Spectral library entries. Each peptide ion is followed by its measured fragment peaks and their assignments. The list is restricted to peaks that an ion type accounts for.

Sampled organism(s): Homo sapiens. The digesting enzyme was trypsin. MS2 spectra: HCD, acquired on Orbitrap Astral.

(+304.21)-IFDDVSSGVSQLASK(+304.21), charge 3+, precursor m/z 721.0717
    120.081 : 1434 (imm. F)
    305.214 : 2101 (tag ion)
    329.179 : 1503 (int SQL)
    418.297 : 3729 (b1)
    451.319 : 5000 (y1)
    538.352 : 9999 (y2)
    565.368 : 1137 (b2)
    609.389 : 8983 (y3)
    680.394 : 1662 (b3)
    795.421 : 9733 (b4)
    894.487 : 4235 (b5)
    981.517 : 1687 (b6)
    1125.574 : 4130 (b8)
Estimated confidence: 99%

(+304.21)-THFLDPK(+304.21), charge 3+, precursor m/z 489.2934
    110.071 : 5063 (imm. H)
    120.080 : 9999 (imm. F)
    272.163 : 5712 (b2^2+)
    274.689 : 3222 (y2^2+)
    305.214 : 801 (tag ion)
    345.697 : 1369 (b3^2+)
    376.188 : 610 (int FLD)
    378.267 : 722 (a1)
    406.261 : 2956 (b1)
    451.317 : 4274 (y1)
    459.756 : 853 (b5^2+)
    515.324 : 1462 (a2)
    525.309 : 1091 (b2-H2O)
    543.321 : 5634 (b2)
    548.372 : 8144 (y2)
    662.393 : 535 (a3)
    663.401 : 801 (y3)
    776.480 : 529 (y4)
Estimated confidence: 99%

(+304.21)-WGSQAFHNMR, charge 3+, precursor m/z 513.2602
    110.071 : 8521 (imm. H)
    120.081 : 7435 (imm. F)
    159.091 : 4082 (imm. W)
    175.119 : 3579 (y1)
    279.133 : 4825 (y4^2+)
    285.134 : 3306 (int FH)
    305.214 : 3239 (tag ion)
    306.158 : 1373 (y2)
    356.170 : 1197 (int AFH)
    420.201 : 6417 (y3)
    463.302 : 1345 (a1)
    491.296 : 3052 (b1)
    507.581 : 2629 (prec-NH3^3+)
    548.315 : 8361 (b2)
    557.262 : 9999 (y4)
    617.339 : 5450 (b3-H2O)
    635.345 : 2986 (b3)
    687.304 : 1416 (y5-NH3)
    704.326 : 9680 (y5)
    763.405 : 3736 (b4)
    775.365 : 5254 (y6)
    834.442 : 3438 (b5)
    886.401 : 1198 (y7-NH3)
    1047.473 : 2860 (y9)
Estimated confidence: 99%

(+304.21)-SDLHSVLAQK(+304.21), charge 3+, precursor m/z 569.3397
    110.071 : 9062 (imm. H)
    338.181 : 819 (int LHS)
    379.211 : 5322 (b4^2+)
    413.722 : 9999 (b5-H2O^2+)
    422.727 : 7128 (b5^2+)
    451.319 : 3078 (y1)
    463.257 : 1750 (b6-H2O^2+)
    472.262 : 1141 (b6^2+)
    507.273 : 6513 (b2)
    519.798 : 751 (b7-H2O^2+)
    535.313 : 607 (y7-NH3^2+)
    561.369 : 854 (y2-H2O)
    579.380 : 1754 (y2)
    592.366 : 616 (a3)
    620.357 : 7250 (b3)
    650.417 : 2469 (y3)
    757.413 : 619 (b4)
    763.498 : 3388 (y4)
Estimated confidence: 99%

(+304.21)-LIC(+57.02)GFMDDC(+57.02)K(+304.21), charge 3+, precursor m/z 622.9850
    120.080 : 9999 (imm. F)
    305.213 : 2860 (tag ion)
    365.129 : 826 (int C(+57.02)GF)
    390.305 : 2979 (a1)
    418.297 : 7212 (b1)
    451.319 : 7831 (y1)
    531.380 : 4189 (b2)
    611.347 : 1623 (y2)
    691.415 : 2953 (b3)
    726.378 : 1657 (y3)
    748.432 : 7585 (b4)
    823.390 : 1075 (y4-H2O)
    841.400 : 4708 (y4)
    867.505 : 680 (a5)
    895.503 : 3327 (b5)
    972.438 : 670 (y5)
    1141.565 : 1126 (b7)
Estimated confidence: 99%